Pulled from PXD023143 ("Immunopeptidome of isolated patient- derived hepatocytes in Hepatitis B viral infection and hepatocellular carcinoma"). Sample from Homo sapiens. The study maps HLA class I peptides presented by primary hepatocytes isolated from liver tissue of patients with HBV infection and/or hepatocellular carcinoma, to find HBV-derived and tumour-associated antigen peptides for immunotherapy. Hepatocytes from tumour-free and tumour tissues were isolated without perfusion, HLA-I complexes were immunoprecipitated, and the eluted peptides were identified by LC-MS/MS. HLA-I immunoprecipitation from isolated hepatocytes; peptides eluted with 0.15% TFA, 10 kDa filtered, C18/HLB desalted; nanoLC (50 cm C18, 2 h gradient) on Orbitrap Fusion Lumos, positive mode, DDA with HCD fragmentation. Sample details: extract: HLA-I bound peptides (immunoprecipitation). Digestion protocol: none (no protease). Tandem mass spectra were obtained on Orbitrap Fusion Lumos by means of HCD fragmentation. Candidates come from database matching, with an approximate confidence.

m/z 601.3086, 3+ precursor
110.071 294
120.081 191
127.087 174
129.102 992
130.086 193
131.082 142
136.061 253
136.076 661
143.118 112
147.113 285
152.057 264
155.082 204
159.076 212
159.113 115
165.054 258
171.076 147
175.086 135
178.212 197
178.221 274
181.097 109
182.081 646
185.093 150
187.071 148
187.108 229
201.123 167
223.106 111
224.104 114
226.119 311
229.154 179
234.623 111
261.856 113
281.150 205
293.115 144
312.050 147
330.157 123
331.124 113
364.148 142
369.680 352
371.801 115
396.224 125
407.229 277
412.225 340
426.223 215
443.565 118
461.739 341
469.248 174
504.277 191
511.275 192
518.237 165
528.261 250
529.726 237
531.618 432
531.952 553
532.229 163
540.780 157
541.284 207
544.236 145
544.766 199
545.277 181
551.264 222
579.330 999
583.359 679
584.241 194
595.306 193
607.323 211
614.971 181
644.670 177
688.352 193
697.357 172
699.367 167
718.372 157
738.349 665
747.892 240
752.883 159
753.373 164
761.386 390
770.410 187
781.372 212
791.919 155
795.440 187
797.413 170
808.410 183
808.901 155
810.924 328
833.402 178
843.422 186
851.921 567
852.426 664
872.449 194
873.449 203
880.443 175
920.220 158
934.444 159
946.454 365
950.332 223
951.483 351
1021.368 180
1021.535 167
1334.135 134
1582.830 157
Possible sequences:
- VSEERHIAVEKDQVY	almost certain
Modifications: none; Molecular formula: C78H124N22O27; Precursor error: +1.9 ppm; Explained intensity: 32%; Source protein: Tudor domain-containing protein 7 (TDRD7, Q8NHU6); Residues: 951-965; Protein's organism: Homo sapiens; Measured neutral mass: 1800.904 Da; Order taken from the database: E3-H6, E10-D12
Interpreted peaks: 182.081 y1, 281.150 y2, 781.372 y6, 880.443 y7, 951.483 y8, 808.410 y13++, 851.921 y14++, 187.108 b2, 738.349 b6, 369.680 b6++, 426.223 b7++, 461.739 b8++, 1021.535 b9, 511.275 b9++, 697.357 b12++, 761.386 b13++, 810.924 b14++, 934.444 y8-NH3, 688.352 b12-H2O++, 752.883 b13-NH3++, 159.113 a2, 595.306 precursor-H2O+++, 110.071 imm(H), 136.076 imm(Y), 852.426 y14++ iso1